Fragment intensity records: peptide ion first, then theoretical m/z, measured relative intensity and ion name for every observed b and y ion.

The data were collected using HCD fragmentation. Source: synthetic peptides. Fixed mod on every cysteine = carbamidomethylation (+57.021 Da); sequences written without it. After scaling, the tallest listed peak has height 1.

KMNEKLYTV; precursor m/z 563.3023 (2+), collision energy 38
118.09; 0.24 y1
219.13; 1.00 y2
260.14; 0.12 b2
316.17; 0.02 b5++
372.71; 0.04 b6++
374.19; 0.06 b3
382.20; 0.02 y3
454.24; 0.04 b7++
503.23; 0.35 b4
623.38; 0.10 y5
631.32; 0.45 b5
744.41; 0.24 b6
866.46; 0.06 y7
907.47; 0.12 b7
997.50; 0.04 y8
1008.52; 0.02 b8

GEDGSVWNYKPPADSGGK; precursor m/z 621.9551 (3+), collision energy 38
147.11; 0.04 y1
187.07; 0.21 b2
204.13; 0.05 y2
261.16; 0.05 y3
302.10; 0.03 b3
316.16; 0.02 y7++
348.19; 0.17 y4
364.68; 0.05 y8++
463.21; 0.06 y5
534.25; 0.03 y6
567.28; 0.02 y11++
631.30; 0.20 y7
660.32; 0.04 y12++
728.36; 1.00 y8
781.88; 0.01 y15++
856.45; 0.10 y9
1019.52; 0.05 y10
1133.56; 0.04 y11
1319.64; 0.02 y12

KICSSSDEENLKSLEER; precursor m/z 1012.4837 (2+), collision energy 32
175.12; 0.28 y1
242.19; 0.06 b2
304.16; 0.44 y2
402.22; 0.17 b3
433.20; 0.17 y3
546.29; 0.17 y4
633.32; 0.72 y5
761.42; 0.39 y6
768.36; 0.11 y13++
778.34; 0.28 b7
811.88; 0.06 y14++
874.50; 0.17 y7
891.89; 1.00 y15++
907.38; 0.06 b8
948.44; 0.33 y16++
988.54; 0.28 y8
1036.43; 0.06 b9
1117.58; 0.22 y9
1150.47; 0.11 b10
1246.63; 0.39 y10
1263.55; 0.11 b11
1361.65; 0.17 y11
1391.65; 0.11 b12
1448.69; 0.28 y12
1535.72; 0.28 y13
1622.75; 0.33 y14
1782.78; 0.22 y15